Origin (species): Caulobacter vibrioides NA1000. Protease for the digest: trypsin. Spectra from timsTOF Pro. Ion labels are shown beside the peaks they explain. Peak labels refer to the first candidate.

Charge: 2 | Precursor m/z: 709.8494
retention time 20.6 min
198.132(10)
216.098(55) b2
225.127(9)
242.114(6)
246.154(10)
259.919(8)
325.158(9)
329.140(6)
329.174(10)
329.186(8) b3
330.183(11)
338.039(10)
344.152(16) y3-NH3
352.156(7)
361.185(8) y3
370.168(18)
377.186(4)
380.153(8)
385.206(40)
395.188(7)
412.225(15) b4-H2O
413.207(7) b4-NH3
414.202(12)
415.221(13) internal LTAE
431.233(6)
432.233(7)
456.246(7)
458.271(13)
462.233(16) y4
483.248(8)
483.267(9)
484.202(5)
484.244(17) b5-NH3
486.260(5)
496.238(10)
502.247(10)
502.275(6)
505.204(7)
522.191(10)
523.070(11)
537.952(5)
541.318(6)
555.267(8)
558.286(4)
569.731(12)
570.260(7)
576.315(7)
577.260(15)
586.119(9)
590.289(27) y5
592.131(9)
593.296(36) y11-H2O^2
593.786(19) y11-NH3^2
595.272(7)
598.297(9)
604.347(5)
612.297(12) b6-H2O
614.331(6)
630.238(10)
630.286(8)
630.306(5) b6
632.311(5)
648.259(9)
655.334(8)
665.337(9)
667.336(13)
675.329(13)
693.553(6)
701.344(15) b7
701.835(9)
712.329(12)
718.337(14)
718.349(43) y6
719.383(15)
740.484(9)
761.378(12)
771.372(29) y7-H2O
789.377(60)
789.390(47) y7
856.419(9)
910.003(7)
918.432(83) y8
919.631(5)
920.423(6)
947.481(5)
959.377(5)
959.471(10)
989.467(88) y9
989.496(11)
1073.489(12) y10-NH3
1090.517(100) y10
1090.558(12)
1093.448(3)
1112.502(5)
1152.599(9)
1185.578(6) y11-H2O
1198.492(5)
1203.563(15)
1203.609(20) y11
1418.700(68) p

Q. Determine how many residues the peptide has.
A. Peptide length = 13 residues.

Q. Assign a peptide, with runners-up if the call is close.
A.
- SQLTAEAQQTADR	0.99

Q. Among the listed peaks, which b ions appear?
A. b2, b3, b6 and b7.